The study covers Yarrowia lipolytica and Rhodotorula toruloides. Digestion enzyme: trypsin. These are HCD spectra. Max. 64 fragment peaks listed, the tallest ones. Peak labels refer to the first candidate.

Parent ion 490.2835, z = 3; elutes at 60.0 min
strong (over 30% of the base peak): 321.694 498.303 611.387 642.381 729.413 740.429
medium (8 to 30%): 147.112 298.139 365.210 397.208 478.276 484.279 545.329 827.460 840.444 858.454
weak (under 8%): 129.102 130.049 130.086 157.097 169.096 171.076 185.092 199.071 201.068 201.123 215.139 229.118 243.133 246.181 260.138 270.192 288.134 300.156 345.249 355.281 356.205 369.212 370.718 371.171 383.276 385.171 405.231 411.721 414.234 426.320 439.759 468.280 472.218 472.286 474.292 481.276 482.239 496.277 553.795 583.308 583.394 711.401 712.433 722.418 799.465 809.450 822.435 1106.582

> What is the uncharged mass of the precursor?
1467.829 Da; that is (m/z − 1.00728) times 3.

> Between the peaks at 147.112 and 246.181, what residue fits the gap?
The residue mass of valine (V) is 99.068, which matches the gap of 99.069.

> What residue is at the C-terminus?
K = lysine.

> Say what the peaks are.
147.112 y1, 246.181 y2, 345.249 y3, 474.292 y4, 545.329 y5, 642.381 y6, 321.694 y6++, 729.413 y7, 365.210 y7++, 858.454 y8, 270.192 b2, 383.276 b3, 498.303 b4, 611.387 b5, 740.429 b6, 370.718 b6++, 827.460 b7, 414.234 b7++, 129.102 y1-H2O, 130.086 y1-NH3, 711.401 y7-H2O, 356.205 y7-H2O++, 840.444 y8-H2O, 481.276 b4-NH3, 722.418 b6-H2O, 809.450 b7-H2O, 405.231 b7-H2O++, 1106.582 b10-H2O, 553.795 b10-H2O++, 355.281 a3, 583.394 a5, 712.433 a6, 799.465 a7, 484.279 precursor-H2O+++, 157.097 int(SP-CO), 169.096 int(PA), 185.092 int(SP), 201.123 int(ID-CO), 215.139 int(LE-CO), 229.118 int(ID), 243.133 int(LE), 298.139 int(PAE), 300.156 int(AEV), 385.171 int(ESPA), 397.208 int(PAEV), 496.277 int(PAEVV)

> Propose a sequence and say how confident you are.
RLIDLESPAEVVK
Estimated confidence: very strong, 99%

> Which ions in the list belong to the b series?
b2, b3, b4, b5, b6 and b7.

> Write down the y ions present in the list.
y1, y2, y3, y4, y5, y6, y7 and y8.